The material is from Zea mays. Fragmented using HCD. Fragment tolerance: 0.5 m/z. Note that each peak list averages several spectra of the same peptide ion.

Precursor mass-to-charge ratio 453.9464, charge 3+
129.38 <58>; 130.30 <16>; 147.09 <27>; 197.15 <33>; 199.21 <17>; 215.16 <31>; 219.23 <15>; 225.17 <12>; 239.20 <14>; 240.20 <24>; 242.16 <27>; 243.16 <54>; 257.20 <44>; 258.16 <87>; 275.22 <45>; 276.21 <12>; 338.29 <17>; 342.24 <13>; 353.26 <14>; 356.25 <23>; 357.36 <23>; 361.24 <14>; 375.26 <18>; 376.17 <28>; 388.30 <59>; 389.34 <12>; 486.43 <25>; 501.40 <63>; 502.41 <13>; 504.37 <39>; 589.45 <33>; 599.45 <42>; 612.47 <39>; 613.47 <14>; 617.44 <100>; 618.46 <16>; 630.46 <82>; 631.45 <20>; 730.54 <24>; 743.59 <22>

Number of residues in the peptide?
It contains 11 residues.

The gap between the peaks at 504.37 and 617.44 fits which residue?
The interval measures 113.07 and matches leucine or isoleucine (L/I), residue mass 113.08.

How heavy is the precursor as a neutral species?
Computed: 1358.817 Da. Method: (m/z − 1.00728) × 3.

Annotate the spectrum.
[(147.09, "y1 +K"), (275.22, "y2 +Q"), (388.30, "y3 +L"), (501.40, "y4 +L"), (630.46, "y5 +E"), (743.59, "y6 +L"), (375.26, "b3 +KFV"), (504.37, "b4 +E"), (617.44, "b5 +L"), (730.54, "b6 +L"), (257.20, "y2-H2O"), (389.34, "y3 isotope"), (502.41, "y4 isotope"), (618.46, "b5 isotope"), (631.45, "y5 isotope")]

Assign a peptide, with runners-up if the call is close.
KFVELLELLQK (confident)

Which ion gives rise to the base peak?
It is b5 at m/z 617.44: the first 5 residues (KFVEL), charge 1+.

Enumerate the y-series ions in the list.
y1, y2, y3, y4, y5 and y6.

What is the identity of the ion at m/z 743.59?
Assignment for m/z 743.59: y6, i.e. the last 6 residues (LELLQK), charge 1+.

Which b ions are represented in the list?
b3, b4, b5 and b6.